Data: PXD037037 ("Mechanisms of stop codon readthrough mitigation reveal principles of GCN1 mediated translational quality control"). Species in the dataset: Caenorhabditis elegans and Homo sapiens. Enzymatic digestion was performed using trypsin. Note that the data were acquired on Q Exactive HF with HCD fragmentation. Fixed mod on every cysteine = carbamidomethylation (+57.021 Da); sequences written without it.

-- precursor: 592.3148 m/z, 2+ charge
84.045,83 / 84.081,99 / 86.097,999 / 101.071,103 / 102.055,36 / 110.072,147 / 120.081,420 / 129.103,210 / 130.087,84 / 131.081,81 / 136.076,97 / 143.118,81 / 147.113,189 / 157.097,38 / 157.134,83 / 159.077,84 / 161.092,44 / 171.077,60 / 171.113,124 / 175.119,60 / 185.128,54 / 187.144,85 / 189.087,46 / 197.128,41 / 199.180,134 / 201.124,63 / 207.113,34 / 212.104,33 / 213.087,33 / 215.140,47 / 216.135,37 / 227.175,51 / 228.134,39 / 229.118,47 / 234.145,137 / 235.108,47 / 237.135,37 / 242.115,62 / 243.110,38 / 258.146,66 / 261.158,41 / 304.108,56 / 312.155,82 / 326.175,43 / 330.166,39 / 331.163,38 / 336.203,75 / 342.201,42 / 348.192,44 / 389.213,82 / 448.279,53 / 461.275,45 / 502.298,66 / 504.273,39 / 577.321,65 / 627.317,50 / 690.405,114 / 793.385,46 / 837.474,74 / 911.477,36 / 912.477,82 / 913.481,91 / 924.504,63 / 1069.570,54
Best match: ASTSFLETISK
Estimated confidence: near certain
Monoisotopic mass: 1182.6132 Da
Backbone bonds with an ion: 8 of 10
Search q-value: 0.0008
Protein's organism: Caenorhabditis elegans
Assigned peaks: 147.113 y1 | 234.145 y2 | 448.279 y4 | 577.321 y5 | 690.405 y6 | 837.474 y7 | 924.504 y8 | 159.077 b2 | 129.103 y1-H2O | 130.087 y1-NH3 | 216.135 y2-H2O | 504.273 y9-H2O^2 | 242.115 b3-H2O | 131.081 a2 | 161.092 int(ST-CO) | 171.077 int(ST-H2O) | 187.144 int(TI-CO) | 189.087 int(ST) | 197.128 int(TI-H2O) | 201.124 int(IS) | 207.113 int(SF-CO) | 215.140 int(TI) | 235.108 int(SF) | 261.158 int(FL) | 348.192 int(SFL) | 84.045 Imm-E-H2O | 84.081 Imm-K-NH3 | 86.097 Imm-L/I | 102.055 Imm-E | 120.081 Imm-F